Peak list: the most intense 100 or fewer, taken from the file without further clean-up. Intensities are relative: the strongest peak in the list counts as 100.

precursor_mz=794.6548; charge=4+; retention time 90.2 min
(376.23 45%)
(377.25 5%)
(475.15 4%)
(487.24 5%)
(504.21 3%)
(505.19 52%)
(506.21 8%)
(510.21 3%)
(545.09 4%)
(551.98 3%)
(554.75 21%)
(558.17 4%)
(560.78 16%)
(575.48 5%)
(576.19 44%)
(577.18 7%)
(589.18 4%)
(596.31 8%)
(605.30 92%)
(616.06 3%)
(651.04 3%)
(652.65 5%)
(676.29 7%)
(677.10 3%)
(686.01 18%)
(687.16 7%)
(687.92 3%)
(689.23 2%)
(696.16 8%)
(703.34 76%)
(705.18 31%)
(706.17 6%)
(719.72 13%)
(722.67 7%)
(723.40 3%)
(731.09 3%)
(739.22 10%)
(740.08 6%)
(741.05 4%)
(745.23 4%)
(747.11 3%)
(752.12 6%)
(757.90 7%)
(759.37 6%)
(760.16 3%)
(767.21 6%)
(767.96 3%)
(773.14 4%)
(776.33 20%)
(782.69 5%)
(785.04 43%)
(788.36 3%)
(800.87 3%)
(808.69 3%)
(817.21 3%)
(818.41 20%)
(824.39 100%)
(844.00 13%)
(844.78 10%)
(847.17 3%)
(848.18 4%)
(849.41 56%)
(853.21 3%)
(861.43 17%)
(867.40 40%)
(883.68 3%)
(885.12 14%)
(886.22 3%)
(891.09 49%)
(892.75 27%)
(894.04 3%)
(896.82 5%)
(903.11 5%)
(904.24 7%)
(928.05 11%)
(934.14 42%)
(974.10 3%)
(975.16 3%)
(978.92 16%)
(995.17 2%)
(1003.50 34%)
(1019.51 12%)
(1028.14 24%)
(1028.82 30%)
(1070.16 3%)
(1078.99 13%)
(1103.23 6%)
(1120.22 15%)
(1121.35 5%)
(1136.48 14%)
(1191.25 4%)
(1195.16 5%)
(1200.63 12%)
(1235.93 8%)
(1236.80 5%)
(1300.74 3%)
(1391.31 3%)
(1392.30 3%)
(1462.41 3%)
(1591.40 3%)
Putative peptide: [TMT6plex]-AIALC[Carbamidomethyl]HNVTPVYESN[Deamidated]GVTDQAEAEK[TMT6plex]
Certainty: good, 95%
Molecular formula: C131[13C]8H221N33[15N]2O47S
Cleavages seen: 15 of 24
Taxon: Mus musculus
Fragment matches: 376.23 [y1], 377.25 [y1 iso1], 487.24 [y2-H2O], 505.19 [y2], 506.21 [y2 iso1], 554.75 [b8^2], 558.17 [y3-H2O], 560.78 [y8^2], 576.19 [y3], 577.18 [y3 iso1], 596.31 [b9-H2O^2], 605.30 [b9^2], 703.34 [b11^2], 705.18 [y4], 706.17 [y4 iso1], 776.33 [y5], 785.04 [b12^2], 849.41 [b13^2], 892.75 [b14^2], 904.24 [y6], 978.92 [b16^2], 1019.51 [y7 or b17-H2O^2], 1028.82 [b17^2], 1078.99 [b18^2], 1120.22 [y8], 1121.35 [y8 iso1], 1136.48 [b19^2], 1200.63 [b20^2 or y20-H2O^2], 1300.74 [b22^2]

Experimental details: The sample was obtained from Mus musculus. Proteolytic enzyme: trypsin. Fragmentation type: CID. Fragment tolerance: 0.5 m/z.